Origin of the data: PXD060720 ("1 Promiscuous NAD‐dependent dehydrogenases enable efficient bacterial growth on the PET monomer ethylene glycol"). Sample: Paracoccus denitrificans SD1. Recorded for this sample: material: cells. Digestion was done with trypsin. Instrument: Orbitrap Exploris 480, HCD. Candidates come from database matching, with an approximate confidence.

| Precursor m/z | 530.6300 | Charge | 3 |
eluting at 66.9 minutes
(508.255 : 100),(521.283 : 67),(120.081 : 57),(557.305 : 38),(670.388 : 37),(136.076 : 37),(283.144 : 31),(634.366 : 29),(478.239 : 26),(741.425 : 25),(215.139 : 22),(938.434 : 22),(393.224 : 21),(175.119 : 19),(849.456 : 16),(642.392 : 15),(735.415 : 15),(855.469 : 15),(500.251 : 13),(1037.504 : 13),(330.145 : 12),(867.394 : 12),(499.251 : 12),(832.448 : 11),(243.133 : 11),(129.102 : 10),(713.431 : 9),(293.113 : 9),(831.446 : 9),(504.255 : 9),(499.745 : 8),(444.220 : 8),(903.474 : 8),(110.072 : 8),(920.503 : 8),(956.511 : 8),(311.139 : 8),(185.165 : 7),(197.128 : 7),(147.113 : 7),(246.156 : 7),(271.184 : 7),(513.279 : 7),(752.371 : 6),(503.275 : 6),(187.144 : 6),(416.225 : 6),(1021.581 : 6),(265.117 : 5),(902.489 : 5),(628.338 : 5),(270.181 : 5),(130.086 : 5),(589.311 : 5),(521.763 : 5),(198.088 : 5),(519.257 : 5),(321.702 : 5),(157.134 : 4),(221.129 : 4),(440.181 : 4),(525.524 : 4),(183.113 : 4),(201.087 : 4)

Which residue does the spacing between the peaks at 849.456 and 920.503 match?
Difference 71.047, in line with alanine (A) (residue mass 71.037).

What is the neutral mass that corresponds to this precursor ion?
The neutral mass is 1588.868 Da, from (m/z − 1.00728) × 3.

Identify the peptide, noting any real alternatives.
1) ARDTLLANTLQFAR, 0.99

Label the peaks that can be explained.
ion	m/z
y4	521.283
immonium F	120.081
b5	557.305
b6	670.388
y5	634.366
b7	741.425
int(TL)	215.139
y3	393.224
y1	175.119
y7	849.456
a6	642.392
y6	735.415
b8	855.469
a7	713.431
y7-H2O	831.446
y4-NH3	504.255
b4	444.220
y8-NH3	903.474
y8	920.503
b9	956.511
int(TL-H2O)	197.128
y2	246.156
y4-H2O	503.275
int(TL-CO)	187.144
y7-H2O++	416.225
y8-H2O	902.489
Likely also present: FYEIVADYSHFAK [z=3] - y1 147.113, b2 311.139, b3 440.181, y5 589.311, y6 752.371, y7 867.394, y8 938.434, y9 1037.504